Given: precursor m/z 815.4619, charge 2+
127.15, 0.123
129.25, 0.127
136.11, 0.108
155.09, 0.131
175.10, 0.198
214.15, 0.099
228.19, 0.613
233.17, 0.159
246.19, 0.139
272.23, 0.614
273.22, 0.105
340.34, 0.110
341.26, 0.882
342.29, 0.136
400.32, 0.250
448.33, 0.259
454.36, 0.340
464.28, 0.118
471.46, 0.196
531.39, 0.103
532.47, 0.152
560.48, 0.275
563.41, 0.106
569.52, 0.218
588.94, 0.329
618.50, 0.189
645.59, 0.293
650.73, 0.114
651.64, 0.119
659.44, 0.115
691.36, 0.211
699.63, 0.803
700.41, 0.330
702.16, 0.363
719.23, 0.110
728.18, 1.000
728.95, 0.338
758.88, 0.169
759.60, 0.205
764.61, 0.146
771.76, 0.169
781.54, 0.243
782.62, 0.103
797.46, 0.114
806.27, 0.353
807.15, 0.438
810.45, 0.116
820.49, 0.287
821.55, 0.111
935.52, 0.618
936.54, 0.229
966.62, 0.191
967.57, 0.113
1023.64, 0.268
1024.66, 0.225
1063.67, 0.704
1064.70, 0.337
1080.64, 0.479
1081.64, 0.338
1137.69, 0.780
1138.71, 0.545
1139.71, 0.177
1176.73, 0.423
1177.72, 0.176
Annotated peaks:
  175.10 y1
  228.19 b2
  246.19 y2
  341.26 b3
  448.33 y4
  454.36 b4
  532.47 y9^2
  563.41 y5
  588.94 y10^2
  645.59 y11^2
  691.36 y6
  702.16 y12^2
  806.27 precursor-H2O^2
  810.45 b7
  820.49 y7
  821.55 y7 M+1
  935.52 y8
  936.54 y8 M+1
  1063.67 y9
  1064.70 y9 M+1
  1176.73 y10
  1177.72 y10 M+1
Best candidate: INLILKDEKDTTAR (prob. 99%)
Modified residues: none; Mass error: -0.3 ppm

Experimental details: The protease here was trypsin. The peptide ions were fragmented by HCD; the mass spectrometer was Orbitrap Fusion. Fragments were measured at unit resolution, so match them within 0.5 m/z.